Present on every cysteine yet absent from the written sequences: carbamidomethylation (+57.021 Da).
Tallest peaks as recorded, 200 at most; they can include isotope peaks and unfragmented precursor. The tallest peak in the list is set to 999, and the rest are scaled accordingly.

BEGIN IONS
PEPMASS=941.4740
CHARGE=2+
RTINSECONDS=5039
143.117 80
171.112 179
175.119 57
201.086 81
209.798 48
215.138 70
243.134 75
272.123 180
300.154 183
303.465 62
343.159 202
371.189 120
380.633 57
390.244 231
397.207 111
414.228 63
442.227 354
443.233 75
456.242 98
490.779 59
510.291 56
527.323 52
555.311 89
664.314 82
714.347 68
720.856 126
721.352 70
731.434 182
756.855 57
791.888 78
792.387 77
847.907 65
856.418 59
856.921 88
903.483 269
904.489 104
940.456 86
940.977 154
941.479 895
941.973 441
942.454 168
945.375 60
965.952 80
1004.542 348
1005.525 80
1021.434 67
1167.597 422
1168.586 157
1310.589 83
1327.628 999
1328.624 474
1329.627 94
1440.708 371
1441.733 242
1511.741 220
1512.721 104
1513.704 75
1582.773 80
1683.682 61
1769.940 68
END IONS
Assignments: 175.119 (y(1)) | 390.244 (y(3)) | 731.434 (y(6)) | 903.483 (y(8)) | 1004.542 (y(9)) | 1167.597 (y(10)) | 1327.628 (y(11)) | 664.314 (y(11)^2) | 1440.708 (y(12)) | 720.856 (y(12)^2) | 1511.741 (y(13)) | 1582.773 (y(14)) | 791.888 (y(14)^2) | 856.418 (y(15)^2) | 171.112 (b(2)) | 300.154 (b(3)) | 371.189 (b(4)) | 442.227 (b(5)) | 555.311 (b(6)) | 1310.589 (y(11)-17) | 847.907 (y(15)-17^2) | 143.117 (a(2)) | 201.086 (AE internal) | 272.123 (AEA internal) | 343.159 (AEAA internal) | 443.233 (b(5) isotope) | 721.352 (y(12)^2 isotope) | 792.387 (y(14)^2 isotope) | 856.921 (y(15)^2 isotope) | 904.489 (y(8) isotope) | 1328.624 (y(11) isotope) | 1329.627 (y(11) 2nd isotope)
Possible peptides:
* VAEAAICYTGDILDKSR 99%
Mods: only the fixed ones; Chemical formula: C80H132N22O28S; Explained intensity: 63%; Backbone bonds with an ion: 11 of 16; Residues the ladder does not order: V1-A2, G10-D11, I12-D14, K15-S16

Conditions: The sample under study is from Bacillus atrophaeus ATCC 9372. The sample: strain: ATCC 9372; material: spores; extract: SDS-PAGE single band, trypsin digest. The proteins underwent trypsin digestion. Mass spectrometer used: Q Exactive HF.